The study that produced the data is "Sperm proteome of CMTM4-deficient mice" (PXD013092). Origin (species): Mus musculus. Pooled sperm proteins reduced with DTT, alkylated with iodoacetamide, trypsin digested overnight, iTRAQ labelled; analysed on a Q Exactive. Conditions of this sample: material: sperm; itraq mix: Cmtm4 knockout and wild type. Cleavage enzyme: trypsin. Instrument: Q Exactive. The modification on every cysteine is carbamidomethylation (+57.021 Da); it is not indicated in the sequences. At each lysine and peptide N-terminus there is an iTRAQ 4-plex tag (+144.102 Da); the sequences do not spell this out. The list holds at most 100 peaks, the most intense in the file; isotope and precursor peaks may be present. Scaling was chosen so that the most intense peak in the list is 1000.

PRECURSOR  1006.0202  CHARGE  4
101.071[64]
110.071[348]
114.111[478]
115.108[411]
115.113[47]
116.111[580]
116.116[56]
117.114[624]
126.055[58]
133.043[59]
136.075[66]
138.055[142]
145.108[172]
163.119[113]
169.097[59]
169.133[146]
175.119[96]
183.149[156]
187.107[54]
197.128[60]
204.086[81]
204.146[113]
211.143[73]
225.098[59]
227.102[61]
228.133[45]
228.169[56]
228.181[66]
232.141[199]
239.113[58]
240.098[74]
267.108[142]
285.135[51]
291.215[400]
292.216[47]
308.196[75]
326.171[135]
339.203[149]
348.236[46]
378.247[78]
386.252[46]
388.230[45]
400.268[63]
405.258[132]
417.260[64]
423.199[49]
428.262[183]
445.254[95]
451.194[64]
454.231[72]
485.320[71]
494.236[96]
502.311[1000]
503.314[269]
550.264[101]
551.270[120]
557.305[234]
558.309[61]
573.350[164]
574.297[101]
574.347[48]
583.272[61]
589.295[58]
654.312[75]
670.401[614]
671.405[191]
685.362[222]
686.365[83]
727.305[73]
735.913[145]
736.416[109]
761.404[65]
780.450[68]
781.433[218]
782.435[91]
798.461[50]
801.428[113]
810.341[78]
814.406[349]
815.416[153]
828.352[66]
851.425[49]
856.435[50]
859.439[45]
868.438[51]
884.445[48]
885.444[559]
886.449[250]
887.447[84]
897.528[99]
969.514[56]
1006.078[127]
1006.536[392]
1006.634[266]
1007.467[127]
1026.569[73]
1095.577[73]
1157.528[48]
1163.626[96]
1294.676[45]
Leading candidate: SPVEQEAPLQAPESHFETIVDTPPIHEVQPAPNK selected as M+1
Certainty: fairly high
Close rivals: nothing close
Chemical formula: C174[13C]6H279N45[15N]2O57
Calculated mass: 4019.0520 Da
Bond coverage: 18 of 33
Protein match: Leucine rich repeat containing 37A (Lrrc37a, B1AWG4)
Protein positions: 554-587
Organism: Mus musculus
Residues whose order the peaks leave open: P2-V3, P8-L9, Q10-A11, P12-T22, P23-I25
Marked peaks:
101.071 immonium Q
110.071 immonium H
114.111 reporter
115.108 reporter
115.113 reporter
116.111 reporter
116.116 reporter
117.114 reporter
145.108 tag ion
169.097 AP internal
169.133 PV-CO internal
183.149 PL-CO internal
197.128 PV internal
204.146 a1
211.143 PL internal
225.098 SH internal
227.102 PE internal
228.133 VQ internal
232.141 b1
239.113 HE-CO internal
267.108 HE internal
285.135 HF internal
291.215 y1
292.216 y1 13C
308.196 PPI internal
326.171 PVE internal
339.203 PLQ internal
388.230 y2-NH3
400.268 a3
405.258 y2
428.262 b3
445.254 PPIH internal
451.194 PESH internal
454.231 PVEQ internal
494.236 HEVQ internal
502.311 y3
503.314 y3 13C
557.305 b4
558.309 b4 13C
573.350 y4
574.297 PPIHE internal
583.272 PVEQE internal
654.312 PVEQEA internal
670.401 y5
671.405 y5 13C
685.362 b5
686.365 b5 13C
727.305 PESHFE internal
735.913 y12²⁺
736.416 y12²⁺ 13C
781.433 y6-NH3
782.435 y6-NH3 13C
798.461 y6
814.406 b6
815.416 b6 13C
885.444 b7
886.449 b7 13C
887.447 b7 13C2
897.528 y7
1026.569 y8
1095.577 b9
1163.626 y9
1294.676 b11